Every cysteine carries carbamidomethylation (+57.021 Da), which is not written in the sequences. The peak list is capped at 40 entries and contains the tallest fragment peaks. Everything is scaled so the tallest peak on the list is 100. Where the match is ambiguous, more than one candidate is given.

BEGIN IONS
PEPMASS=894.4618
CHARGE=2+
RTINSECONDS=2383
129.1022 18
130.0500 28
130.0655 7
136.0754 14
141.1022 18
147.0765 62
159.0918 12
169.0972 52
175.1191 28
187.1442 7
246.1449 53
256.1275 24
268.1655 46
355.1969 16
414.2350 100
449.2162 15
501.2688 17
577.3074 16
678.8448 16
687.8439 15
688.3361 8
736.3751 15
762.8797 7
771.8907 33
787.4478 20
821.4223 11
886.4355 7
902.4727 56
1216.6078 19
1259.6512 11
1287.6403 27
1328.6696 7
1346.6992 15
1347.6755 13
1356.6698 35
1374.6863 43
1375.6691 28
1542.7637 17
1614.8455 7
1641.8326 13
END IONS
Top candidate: EYRKPIDWGAASPAVQ 99%
Formula: C81H122N22O24
Monoisotopic mass: 1786.9002 Da
Mass error: +4.9 ppm
Bonds covered: 10 of 15
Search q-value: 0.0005
From protein: Gamma-crystallin S (CRYGS, P22914)
Precursor neutral mass: 1786.909 Da
Matched peaks: 414.2350 y4, 147.0765 y1, 902.4727 b7, 246.1449 y2, 169.0972 int. PA, 268.1655 int. PAV, 1374.6863 b12, 1356.6698 b12-H2O, 771.8907 b14^2, 130.0500 y1-NH3, 1287.6403 b11, 256.1275 int. ASP, 787.4478 b6, 1216.6078 b10, 141.1022 int. PA-CO, 501.2688 y5, 1542.7637 b14, 577.3074 b4, 355.1969 int. SPAV, 678.8448 b12-H2O^2, 449.2162 b3, 736.3751 b13^2, 687.8439 b12^2, 136.0754 immonium Y, 1641.8326 b15, 159.0918 immonium W, 821.4223 b15^2, 1259.6512 a11, 762.8797 b14-H2O^2, 886.4355 y9

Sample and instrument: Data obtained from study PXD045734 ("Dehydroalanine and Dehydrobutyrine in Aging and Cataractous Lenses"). Organism(s): Homo sapiens. Sample details: material: lens fiber cells; extract: urea-insoluble fraction; lens region: inner nucleus. The sample was digested using trypsin. Setup: Q Exactive, HCD.